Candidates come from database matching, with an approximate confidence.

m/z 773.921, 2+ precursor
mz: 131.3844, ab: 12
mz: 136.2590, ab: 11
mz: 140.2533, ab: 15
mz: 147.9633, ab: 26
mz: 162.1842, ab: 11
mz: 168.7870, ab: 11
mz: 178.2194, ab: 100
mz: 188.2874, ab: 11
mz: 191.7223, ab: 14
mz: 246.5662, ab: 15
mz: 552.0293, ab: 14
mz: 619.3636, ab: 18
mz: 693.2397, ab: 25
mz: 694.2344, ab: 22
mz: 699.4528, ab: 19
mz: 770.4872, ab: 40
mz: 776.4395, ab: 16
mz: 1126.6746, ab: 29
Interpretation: YEQNK(gg)ANALLIR - fairly high
Modified residues: a diglycine remnant of ubiquitin on K5
Calculated monoisotopic mass: 1545.8263 Da
Share of listed intensity explained: 26%
Bonds covered: 3 of 11
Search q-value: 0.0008
From protein: Guanine nucleotide-binding protein subunit alpha-11 (GNA11, P29992)
Measured neutral mass: 1545.827 Da
Fragment ions: y10-NH3^2+ at 619.3636; y6 at 699.4528; y7 at 770.4872; y9 at 1126.6746

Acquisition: This sample is of Homo sapiens origin. Experimental condition: strain: HEK293T; material: cells; genotype: mysterin RZ finger mutant (H4509A) overexpression; extract: K-ε-GG ubiquitin remnant peptide enrichment. The digest was prepared with trypsin. How were the spectra acquired? On Orbitrap Fusion Lumos, using HCD.